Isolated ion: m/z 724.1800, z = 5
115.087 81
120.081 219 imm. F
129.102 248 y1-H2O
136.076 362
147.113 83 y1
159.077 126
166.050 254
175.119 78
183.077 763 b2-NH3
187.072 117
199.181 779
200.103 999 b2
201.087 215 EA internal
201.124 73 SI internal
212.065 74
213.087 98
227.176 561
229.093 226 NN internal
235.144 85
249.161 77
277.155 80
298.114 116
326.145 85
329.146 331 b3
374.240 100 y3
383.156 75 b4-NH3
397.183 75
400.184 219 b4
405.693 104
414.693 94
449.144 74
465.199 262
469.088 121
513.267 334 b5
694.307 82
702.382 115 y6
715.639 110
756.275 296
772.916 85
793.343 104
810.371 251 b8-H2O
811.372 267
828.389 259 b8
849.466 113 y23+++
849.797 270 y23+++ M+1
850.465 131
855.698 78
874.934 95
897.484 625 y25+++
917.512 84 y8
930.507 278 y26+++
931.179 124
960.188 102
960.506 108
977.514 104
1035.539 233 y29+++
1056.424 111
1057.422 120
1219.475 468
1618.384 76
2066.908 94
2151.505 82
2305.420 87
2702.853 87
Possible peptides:
1) AQEAINNSVGSPSSIKLENKGDLSFLSKQAENIK (prob. 90%)
Formula: C155H258N44O55
Precursor error: -3.0 ppm
Bond coverage: 11 of 33
From protein: Outer dynein arm-docking complex subunit 4 (ODAD4, Q96NG3)
Position in protein: 123-156
Measured neutral mass: 3615.864 Da

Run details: In terms of species, the sample is from Homo sapiens. Digestion protease: trypsin. Ions fragmented via HCD.